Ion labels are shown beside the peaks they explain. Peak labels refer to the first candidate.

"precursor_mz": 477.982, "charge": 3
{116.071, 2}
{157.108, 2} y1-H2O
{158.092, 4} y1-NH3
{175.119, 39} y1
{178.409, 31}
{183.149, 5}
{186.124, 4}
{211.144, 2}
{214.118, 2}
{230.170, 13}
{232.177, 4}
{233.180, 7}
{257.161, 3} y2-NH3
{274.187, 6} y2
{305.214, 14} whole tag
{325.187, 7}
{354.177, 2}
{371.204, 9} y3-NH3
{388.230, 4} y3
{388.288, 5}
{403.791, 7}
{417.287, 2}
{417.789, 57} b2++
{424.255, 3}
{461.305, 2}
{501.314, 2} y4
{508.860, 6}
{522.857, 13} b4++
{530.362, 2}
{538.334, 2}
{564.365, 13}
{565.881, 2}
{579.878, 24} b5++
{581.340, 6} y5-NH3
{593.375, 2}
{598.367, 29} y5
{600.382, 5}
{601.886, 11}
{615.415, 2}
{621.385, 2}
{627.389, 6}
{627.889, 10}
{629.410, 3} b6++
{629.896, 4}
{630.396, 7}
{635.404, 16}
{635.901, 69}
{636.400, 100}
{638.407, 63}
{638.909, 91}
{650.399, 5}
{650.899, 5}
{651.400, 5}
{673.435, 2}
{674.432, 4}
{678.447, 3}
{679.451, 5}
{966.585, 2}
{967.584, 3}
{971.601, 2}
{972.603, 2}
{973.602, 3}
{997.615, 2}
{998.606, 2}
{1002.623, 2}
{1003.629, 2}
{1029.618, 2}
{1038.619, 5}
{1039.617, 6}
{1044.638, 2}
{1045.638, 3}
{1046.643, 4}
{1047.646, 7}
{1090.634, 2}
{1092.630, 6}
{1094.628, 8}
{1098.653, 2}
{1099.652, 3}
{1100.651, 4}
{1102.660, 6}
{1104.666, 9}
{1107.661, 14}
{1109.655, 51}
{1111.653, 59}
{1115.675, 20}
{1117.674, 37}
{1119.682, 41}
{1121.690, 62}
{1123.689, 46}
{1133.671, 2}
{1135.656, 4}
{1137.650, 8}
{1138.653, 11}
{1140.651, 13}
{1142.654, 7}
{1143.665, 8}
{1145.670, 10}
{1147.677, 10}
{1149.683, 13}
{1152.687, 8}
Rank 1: (tmtpro)-PK(tmtpro)PINVR
Est. probability: 0.99
Lower-ranked matches: none close
Formula: C53[13C]14H116N14[15N]4O15 | Explained intensity: 17% | Cleavages seen: 5 of 6 | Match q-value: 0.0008 | Precursor neutral mass: 1430.924 Da | Stretches of unproven order: P1-K2

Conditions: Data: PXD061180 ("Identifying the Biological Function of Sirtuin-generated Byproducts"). In terms of species, the sample is from Homo sapiens. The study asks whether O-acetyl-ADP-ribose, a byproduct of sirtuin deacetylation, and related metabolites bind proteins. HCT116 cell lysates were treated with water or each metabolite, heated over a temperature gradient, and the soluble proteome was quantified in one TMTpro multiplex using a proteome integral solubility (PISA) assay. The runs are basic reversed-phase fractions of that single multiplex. Sample conditions: strain: HCT116; material: cell lysate; extract: soluble fraction after 48-58 °C heat gradient; multiplexed treatments: water control, O-acetyl-ADP-ribose, ADP-ribose, nicotinamide, NAD, AMP (1 mM each). Peptides were produced with trypsin as the protease. MS2 spectra: HCD, acquired on Orbitrap Fusion Lumos.